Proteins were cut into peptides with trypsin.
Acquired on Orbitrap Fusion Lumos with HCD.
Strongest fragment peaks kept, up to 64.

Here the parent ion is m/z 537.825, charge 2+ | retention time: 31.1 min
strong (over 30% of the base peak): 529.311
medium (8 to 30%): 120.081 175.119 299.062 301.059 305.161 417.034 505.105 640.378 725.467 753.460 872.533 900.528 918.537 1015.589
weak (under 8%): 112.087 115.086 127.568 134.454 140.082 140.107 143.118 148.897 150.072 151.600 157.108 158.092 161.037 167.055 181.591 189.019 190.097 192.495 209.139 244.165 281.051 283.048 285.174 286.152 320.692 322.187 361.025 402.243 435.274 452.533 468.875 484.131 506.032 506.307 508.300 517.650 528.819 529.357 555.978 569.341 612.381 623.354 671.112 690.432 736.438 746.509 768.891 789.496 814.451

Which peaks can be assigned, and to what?
112.087 immonium R-NH3
120.081 immonium F
157.108 y1-H2O
158.092 y1-NH3
175.119 y1
285.174 b4++
286.152 b2
305.161 y2-NH3
320.692 b5++
322.187 y2
435.274 y3
506.307 y4
528.819 precursor-H2O++
529.311 precursor-NH3++
569.341 b4
612.381 a5
623.354 b5-NH3
640.378 b5
690.432 y5
725.467 a6
736.438 b6-NH3
753.460 b6
789.496 y6
872.533 a7
900.528 b7
918.537 y7

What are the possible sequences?
REVK(prop)ALFR (90%)